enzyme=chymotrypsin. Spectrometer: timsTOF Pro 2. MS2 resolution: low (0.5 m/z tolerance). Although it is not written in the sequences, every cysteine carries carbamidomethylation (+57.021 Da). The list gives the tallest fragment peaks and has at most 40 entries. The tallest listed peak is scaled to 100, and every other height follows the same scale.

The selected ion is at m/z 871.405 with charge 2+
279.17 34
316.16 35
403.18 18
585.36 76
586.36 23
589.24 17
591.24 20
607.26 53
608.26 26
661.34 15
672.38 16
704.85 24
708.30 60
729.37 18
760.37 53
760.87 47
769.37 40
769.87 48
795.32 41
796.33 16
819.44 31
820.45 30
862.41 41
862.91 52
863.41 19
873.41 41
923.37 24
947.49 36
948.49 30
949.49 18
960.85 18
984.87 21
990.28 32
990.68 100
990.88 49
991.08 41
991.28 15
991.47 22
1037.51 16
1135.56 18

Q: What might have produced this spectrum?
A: SIREVSFQSTGESEW
Estimated probability: 0.99

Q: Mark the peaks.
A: y3-H2O at 403.18, b5 at 585.36, b5 isotope at 586.36, y5-H2O at 589.24, y5 at 607.26, y5 isotope at 608.26, b12 2+ at 661.34, b6 at 672.38, b13 2+ at 704.85, y6 at 708.30, b14 2+ at 769.37, y7 at 795.32, y7 isotope at 796.33, b7 at 819.44, parent-H2O 2+ at 862.41, y8 at 923.37, b8 at 947.49, b10 at 1135.56

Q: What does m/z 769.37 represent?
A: The annotation at m/z 769.37 is b14 2+, which stands for the first 14 residues (SIREVSFQSTGESE), charge 2+.